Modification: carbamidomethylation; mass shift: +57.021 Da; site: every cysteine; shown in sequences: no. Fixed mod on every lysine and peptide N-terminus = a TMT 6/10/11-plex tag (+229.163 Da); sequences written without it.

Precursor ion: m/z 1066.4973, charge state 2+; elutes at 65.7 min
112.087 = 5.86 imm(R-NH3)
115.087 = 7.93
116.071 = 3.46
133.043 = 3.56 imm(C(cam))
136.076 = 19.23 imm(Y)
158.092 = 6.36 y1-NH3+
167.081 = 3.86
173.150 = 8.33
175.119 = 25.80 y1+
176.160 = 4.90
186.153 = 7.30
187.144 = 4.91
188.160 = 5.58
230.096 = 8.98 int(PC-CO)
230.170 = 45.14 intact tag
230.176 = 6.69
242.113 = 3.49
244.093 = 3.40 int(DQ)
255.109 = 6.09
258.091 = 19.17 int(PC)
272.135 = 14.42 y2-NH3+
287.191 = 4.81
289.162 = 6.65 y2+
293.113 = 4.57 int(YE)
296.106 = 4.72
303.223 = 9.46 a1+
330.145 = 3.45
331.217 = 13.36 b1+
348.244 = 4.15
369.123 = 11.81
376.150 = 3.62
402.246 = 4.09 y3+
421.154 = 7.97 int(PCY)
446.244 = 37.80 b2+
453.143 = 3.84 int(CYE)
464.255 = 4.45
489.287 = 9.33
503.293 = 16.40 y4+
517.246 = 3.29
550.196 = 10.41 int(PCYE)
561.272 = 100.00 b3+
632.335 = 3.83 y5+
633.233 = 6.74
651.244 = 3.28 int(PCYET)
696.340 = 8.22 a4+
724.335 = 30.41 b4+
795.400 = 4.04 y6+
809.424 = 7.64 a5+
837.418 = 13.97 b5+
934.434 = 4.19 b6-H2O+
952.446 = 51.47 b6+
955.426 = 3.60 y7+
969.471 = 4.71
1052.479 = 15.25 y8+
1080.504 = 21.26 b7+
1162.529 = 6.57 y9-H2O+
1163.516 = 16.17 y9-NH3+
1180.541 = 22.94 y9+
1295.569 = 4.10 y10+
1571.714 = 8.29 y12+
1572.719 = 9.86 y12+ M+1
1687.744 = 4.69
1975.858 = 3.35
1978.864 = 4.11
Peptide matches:
1. TDDYLDQPCYETINR 0.99
Chemical formula: C88[13C]4H139N22[15N]O33S
Share of listed intensity explained: 82%
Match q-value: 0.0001
Neutral mass: 2130.980 Da
Order not shown by the fragments: none

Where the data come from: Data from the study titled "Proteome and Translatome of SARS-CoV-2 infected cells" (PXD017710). The sample is from Homo sapiens. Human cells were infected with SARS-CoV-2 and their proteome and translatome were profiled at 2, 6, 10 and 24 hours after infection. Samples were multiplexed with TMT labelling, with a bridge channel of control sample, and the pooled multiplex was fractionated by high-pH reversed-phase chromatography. The sample: run type: fraction series; material: cells; fraction: 1. The proteins had been digested by trypsin. Run on Q Exactive HF, fragmented with HCD.